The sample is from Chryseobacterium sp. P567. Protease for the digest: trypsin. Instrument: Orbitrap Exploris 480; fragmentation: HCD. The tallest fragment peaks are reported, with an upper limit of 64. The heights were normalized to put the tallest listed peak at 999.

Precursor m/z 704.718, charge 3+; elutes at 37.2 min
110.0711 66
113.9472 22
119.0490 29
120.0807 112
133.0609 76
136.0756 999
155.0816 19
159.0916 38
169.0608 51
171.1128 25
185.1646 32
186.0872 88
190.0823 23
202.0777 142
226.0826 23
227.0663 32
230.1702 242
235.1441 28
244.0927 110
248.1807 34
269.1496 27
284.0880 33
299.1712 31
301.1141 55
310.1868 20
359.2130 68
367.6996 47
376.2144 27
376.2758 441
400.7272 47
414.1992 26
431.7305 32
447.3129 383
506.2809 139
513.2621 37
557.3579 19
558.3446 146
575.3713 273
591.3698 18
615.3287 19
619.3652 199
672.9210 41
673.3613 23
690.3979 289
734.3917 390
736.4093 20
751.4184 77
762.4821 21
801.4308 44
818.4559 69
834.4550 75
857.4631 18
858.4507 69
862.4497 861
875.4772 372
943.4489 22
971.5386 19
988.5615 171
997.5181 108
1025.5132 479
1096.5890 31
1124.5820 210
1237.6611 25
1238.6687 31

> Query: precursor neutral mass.
The calculation (m/z − 1.00728) × 3 returns 2111.132 Da.

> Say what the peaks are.
imm F = 120.0807, imm Y = 136.0756, int IG = 171.1128, int GQ = 186.0872, cleaved tag = 230.1702, int DQ = 244.0927, int IGQ = 299.1712, int GQD = 301.1141, b1 = 359.2130, y1 = 376.2758, y5-H2O++ = 400.7272, int IGQD = 414.1992, y2 = 447.3129, b2 = 506.2809, y3-H2O = 557.3579, y3-NH3 = 558.3446, y3 = 575.3713, a3 = 591.3698, b3 = 619.3652, y4 = 690.3979, b4 = 734.3917, y5-NH3 = 801.4308, y5 = 818.4559, a5 = 834.4550, y6-H2O = 857.4631, y6-NH3 = 858.4507, b5 = 862.4497, y6 = 875.4772, y7-NH3 = 971.5386, y7 = 988.5615, a6 = 997.5181, b6 = 1025.5132, a7 = 1096.5890, b7 = 1124.5820, b8 = 1237.6611, b8 iso1 = 1238.6687

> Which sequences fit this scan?
[TMT6plex]-EFLDQYVIGQDQAK[TMT6plex]
Match probability: 0.99

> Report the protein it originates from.
ATP-dependent Clp protease ATP-binding subunit ClpX (clpX, A0A1Z3W7T6, Chryseobacterium indologenes), residues 65 to 78; the same sequence is also encoded elsewhere (other genes: 2).

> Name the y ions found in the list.
y1, y2, y3, y4, y5, y6 and y7.

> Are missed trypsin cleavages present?
Zero missed sites.